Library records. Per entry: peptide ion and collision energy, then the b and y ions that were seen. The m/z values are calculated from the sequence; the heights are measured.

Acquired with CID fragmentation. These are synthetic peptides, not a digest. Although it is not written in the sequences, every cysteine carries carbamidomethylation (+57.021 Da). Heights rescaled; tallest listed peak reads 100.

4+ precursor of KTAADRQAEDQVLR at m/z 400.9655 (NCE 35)
144.605 1 y(2)++
151.097 1 b(3)++
175.119 14 y(1)
186.616 1 b(4)++
194.139 5 y(3)++
215.122 1 b(6)+++
230.150 1 b(2)
244.129 8 b(5)++
258.169 6 y(4)++
281.487 1 b(8)+++
288.203 100 y(2)
301.187 2 b(3)
315.682 9 y(5)++
322.180 4 b(6)++
324.502 10 b(9)+++
362.844 12 b(10)+++
372.204 5 y(9)+++
372.224 5 b(4)
380.203 6 y(6)++
386.209 9 b(7)++
387.271 84 y(3)
410.546 2 y(10)+++
415.722 2 y(7)++
421.728 35 b(8)++
434.225 1 y(11)+++
457.904 3 y(12)+++
476.248 4 b(13)+++
479.751 57 y(8)++
486.249 40 b(9)++
487.251 33 b(5)
515.330 9 y(4)
543.762 32 b(10)++
607.792 75 b(11)++
615.315 1 y(10)++
630.357 4 y(5)
643.352 1 b(6)
650.834 1 y(11)++
657.326 5 b(12)++
686.352 1 y(12)++
759.400 1 y(6)
771.411 1 b(7)
830.437 1 y(7)
842.448 1 b(8)
958.495 1 y(8)
1086.517 1 b(10)

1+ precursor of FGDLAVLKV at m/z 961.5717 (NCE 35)
320.124 8 b(3)
359.265 8 y(3)
433.208 14 b(4)
458.334 15 y(4)
504.245 21 b(5)
529.371 5 y(5)
603.314 80 b(6)
642.455 40 y(6)
716.398 100 b(7)
757.482 5 y(7)
814.503 2 y(8)
844.493 30 b(8)

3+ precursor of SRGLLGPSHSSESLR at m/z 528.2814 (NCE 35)
175.119 6 y(1)
188.121 1 y(3)++
244.140 6 b(2)
264.169 1 b(5)++
288.203 2 y(2)
292.679 1 b(6)++
296.158 2 y(5)++
301.162 3 b(3)
339.674 2 y(6)++
341.206 7 b(7)++
375.235 18 y(3)
384.722 5 b(8)++
408.204 21 y(7)++
414.246 12 b(4)
451.720 5 y(8)++
453.251 36 b(9)++
496.767 29 b(10)++
500.246 25 y(9)++
504.278 23 y(4)
527.330 1 b(5)
540.283 5 b(11)++
584.352 35 b(6)
585.299 28 y(11)++
591.310 50 y(5)
604.805 12 b(12)++
648.321 10 b(13)++
670.352 17 y(13)++
678.342 100 y(6)
681.404 12 b(7)
704.863 9 b(14)++
748.402 1 y(14)++
768.436 44 b(8)
815.401 15 y(7)
902.433 6 y(8)
905.495 2 b(9)
992.527 1 b(10)
999.485 1 y(9)
1056.507 1 y(10)
1169.591 1 y(11)

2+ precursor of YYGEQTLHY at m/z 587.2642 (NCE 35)
182.081 1 y(1)
267.140 1 y(4)++
319.140 5 y(2)
327.134 21 b(2)
331.169 1 y(5)++
384.155 4 b(3)
395.690 1 y(6)++
424.201 1 y(7)++
432.224 3 y(3)
496.727 10 b(8)++
505.733 9 y(8)++
513.198 5 b(4)
533.272 10 y(4)
641.257 3 b(5)
661.330 10 y(5)
742.304 2 b(6)
790.373 5 y(6)
847.394 100 y(7)
855.388 1 b(7)
992.447 2 b(8)
1010.458 5 y(8)

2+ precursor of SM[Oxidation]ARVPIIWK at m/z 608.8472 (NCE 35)
235.075 2 b(2)
306.112 1 b(3)
329.671 1 b(6)++
333.192 39 y(2)
378.244 1 y(6)++
386.213 3 b(7)++
442.755 6 b(8)++
446.276 12 y(3)
456.295 2 y(7)++
462.213 5 b(4)
491.813 3 y(8)++
535.794 6 b(9)++
559.360 3 y(4)
561.281 8 b(5)
565.331 5 y(9)++
656.413 8 y(5)
658.334 2 b(6)
755.481 3 y(6)
771.418 22 b(7)
884.502 100 b(8)
911.583 1 y(7)
982.620 1 y(8)
1070.582 28 b(9)
1129.655 1 y(9)

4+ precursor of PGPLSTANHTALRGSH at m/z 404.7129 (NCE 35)
152.749 1 y(4)+++
155.081 27 b(2)
156.077 6 y(1)
214.122 1 y(6)+++
228.619 1 y(4)++
243.109 1 y(2)
252.134 5 b(3)
285.161 1 y(5)++
293.491 15 y(8)+++
300.130 2 y(3)
331.506 9 y(9)+++
355.185 11 y(10)+++
365.218 10 b(4)
371.204 25 y(7)++
388.867 9 y(11)+++
417.878 12 y(12)+++
438.222 3 b(9)++
439.574 21 b(13)+++
439.733 21 y(8)++
452.250 4 b(5)
455.573 12 y(13)+++
458.581 1 b(14)+++
487.592 63 b(15)+++
487.923 63 y(14)+++
488.746 100 b(10)++
496.755 37 y(9)++
506.931 82 y(15)+++
524.265 4 b(11)++
532.273 13 y(10)++
553.298 5 b(6)
569.315 4 y(5)
582.797 13 y(11)++
624.335 4 b(7)
626.313 62 y(12)++
640.353 5 y(6)
682.855 24 y(13)++
731.381 1 y(14)++
738.378 1 b(8)
741.400 4 y(7)
878.459 1 y(8)
992.502 1 y(9)

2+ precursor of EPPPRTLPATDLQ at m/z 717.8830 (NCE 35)
227.103 1 b(2)
260.160 6 y(2)
324.155 1 b(3)
339.682 1 b(6)++
375.187 5 y(3)
421.208 1 b(4)
476.235 8 y(4)
480.269 1 b(9)++
530.793 1 b(10)++
547.272 1 y(5)
556.309 1 y(10)++
577.309 1 b(5)
588.306 2 b(11)++
604.835 18 y(11)++
644.325 100 y(6)
653.362 3 y(12)++
678.357 1 b(6)
757.409 3 y(7)
791.441 7 b(7)
858.457 1 y(8)
888.494 1 b(8)
959.531 1 b(9)
1014.558 1 y(9)
1060.579 1 b(10)
1111.611 1 y(10)
1175.605 3 b(11)
1208.663 3 y(11)
1288.690 4 b(12)

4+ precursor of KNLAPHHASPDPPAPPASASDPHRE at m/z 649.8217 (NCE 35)
214.137 1 b(4)++
218.438 1 y(5)+++
221.114 1 y(3)++
221.131 1 b(6)+++
243.145 1 b(2)
262.663 1 b(5)++
266.817 1 b(7)+++
269.640 6 y(4)++
271.128 1 y(7)+++
300.139 1 y(8)+++
304.162 2 y(2)
319.507 1 b(9)+++
327.154 1 y(5)++
331.193 1 b(6)++
351.858 1 b(10)+++
356.169 1 y(10)+++
356.229 1 b(3)
390.200 1 b(11)+++
399.722 3 b(7)++
406.188 3 y(7)++
412.199 2 y(12)+++
422.551 2 b(12)+++
427.266 4 b(4)
435.241 7 b(8)++
441.220 3 y(3)
444.549 1 y(13)+++
449.704 3 y(8)++
476.900 12 y(14)+++
478.581 10 b(14)+++
478.757 10 b(9)++
485.223 2 y(9)++
515.243 4 y(15)+++
524.319 2 b(5)
527.283 4 b(10)++
533.749 3 y(10)++
538.273 28 y(4)
543.283 3 b(16)+++
547.594 4 y(16)+++
566.962 3 b(17)+++
576.604 28 y(17)+++
582.276 48 y(11)++
584.797 77 b(11)++
595.973 9 b(18)+++
600.283 6 y(18)+++
617.794 11 y(12)++
619.652 5 b(19)+++
633.323 17 b(12)++
653.300 1 y(5)
661.378 4 b(6)
666.321 3 y(13)++
681.849 3 b(13)++
691.656 1 y(20)+++
714.847 100 y(14)++
717.368 78 b(14)++
719.355 3 b(22)+++
724.007 7 y(21)+++
740.332 11 y(6)
747.686 2 y(22)+++
765.894 5 b(15)++
772.360 7 y(15)++
785.381 2 y(23)+++
798.437 3 b(7)
811.369 6 y(7)
814.421 3 b(16)++
820.887 11 y(16)++
823.395 17 y(24)+++
849.939 7 b(17)++
864.403 8 y(17)++
869.474 3 b(8)
893.455 3 b(18)++
898.401 5 y(8)
899.921 6 y(18)++
956.506 3 b(9)
968.451 1 y(19)++
969.438 3 y(9)
972.490 1 b(20)++
1030.003 3 b(21)++
1053.559 1 b(10)
1066.491 7 y(10)
1078.530 1 b(22)++
1085.507 1 y(21)++
1163.544 3 y(11)
1168.586 6 b(11)
1234.581 1 y(12)
1234.589 1 y(24)++
1265.639 1 b(12)
1331.634 1 y(13)
1433.728 1 b(14)
1543.714 1 y(15)

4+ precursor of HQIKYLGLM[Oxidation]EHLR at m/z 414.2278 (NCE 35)
142.425 1 y(3)+++
144.605 1 y(2)++
175.119 9 y(1)
185.440 4 y(4)+++
190.108 1 b(3)++
213.135 7 y(3)++
224.127 1 b(5)+++
234.451 1 y(5)+++
254.156 4 b(4)++
266.125 21 b(2)
272.146 4 y(6)+++
288.203 18 y(2)
291.153 1 y(7)+++
318.524 2 b(8)+++
335.687 50 b(5)++
351.174 13 y(5)++
379.209 34 b(3)
383.202 14 y(9)+++
392.229 21 b(6)++
407.716 13 y(6)++
410.550 1 b(10)+++
420.740 3 b(7)++
425.262 17 y(3)
436.226 100 y(7)++
456.236 5 b(11)+++
463.595 12 y(11)+++
477.282 11 b(8)++
492.768 72 y(8)++
493.931 11 b(12)+++
506.282 6 y(12)+++
507.304 27 b(4)
550.800 3 b(9)++
554.305 15 y(4)
574.300 46 y(9)++
615.321 3 b(10)++
638.348 5 y(10)++
670.367 2 b(5)
683.850 3 b(11)++
694.890 1 y(11)++
701.340 9 y(5)
783.451 1 b(6)
814.424 1 y(6)
840.473 1 b(7)
871.445 6 y(7)
984.530 1 y(8)
1229.635 1 b(10)

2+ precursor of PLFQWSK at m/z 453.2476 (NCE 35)
147.113 20 y(1)
211.144 34 b(2)
234.145 13 y(2)
348.179 13 y(5)++
358.213 14 b(3)
404.721 17 y(6)++
420.224 68 y(3)
486.271 18 b(4)
548.283 19 y(4)
672.350 10 b(5)
695.351 100 y(5)
759.382 26 b(6)
808.435 22 y(6)

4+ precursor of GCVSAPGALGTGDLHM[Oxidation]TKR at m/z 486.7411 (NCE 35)
175.119 3 y(1)
184.437 1 y(4)+++
218.059 19 b(2)
230.123 1 y(5)+++
267.818 1 y(6)+++
276.152 2 y(4)++
303.214 1 y(2)
306.160 1 y(7)+++
317.128 19 b(3)
325.168 1 y(8)+++
344.682 2 y(5)++
377.857 1 y(10)+++
401.224 13 y(6)++
404.160 5 b(4)
404.262 5 y(3)
415.552 12 y(11)+++
439.231 4 y(12)+++
458.238 8 y(13)+++
458.737 8 y(7)++
475.197 20 b(5)
487.248 1 y(8)++
490.589 21 y(14)+++
514.268 21 y(15)+++
537.772 25 y(9)++
543.279 71 y(16)+++
551.297 3 y(4)
566.282 100 y(10)++
576.302 92 y(17)+++
590.615 4 b(18)+++
622.824 13 y(11)++
629.271 5 b(7)
629.645 5 y(18)+++
658.343 5 y(12)++
686.854 7 y(13)++
688.356 2 y(5)
700.308 23 b(8)
735.380 21 y(14)++
801.440 1 y(6)
813.392 1 b(9)
814.415 2 y(16)++
821.372 1 b(17)++
885.419 1 b(18)++
973.488 1 y(8)
1028.483 1 b(12)

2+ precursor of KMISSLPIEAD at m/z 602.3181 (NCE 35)
205.082 12 y(2)
260.143 1 b(2)
274.149 1 b(5)++
334.124 7 y(3)
373.227 11 b(3)
379.217 2 b(7)++
435.760 2 b(8)++
447.209 2 y(4)
460.259 5 b(4)
500.281 24 b(9)++
535.799 92 b(10)++
544.261 98 y(5)
547.291 13 b(5)
657.345 10 y(6)
660.375 100 b(6)
744.377 5 y(7)
757.428 5 b(7)
831.409 15 y(8)
870.512 32 b(8)
944.494 3 y(9)
999.554 47 b(9)
1070.591 3 b(10)
1075.534 1 y(10)

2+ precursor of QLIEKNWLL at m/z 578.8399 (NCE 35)
242.150 15 b(2)
245.186 12 y(2)
337.205 3 y(5)++
355.234 19 b(3)
401.727 1 y(6)++
431.265 4 y(3)
456.751 11 b(7)++
458.269 16 y(7)++
484.277 12 b(4)
513.293 100 b(8)++
514.811 3 y(8)++
545.308 4 y(4)
612.372 2 b(5)
673.403 25 y(5)
726.414 5 b(6)
802.446 42 y(6)
912.494 18 b(7)
915.530 38 y(7)
1025.578 5 b(8)
1028.614 1 y(8)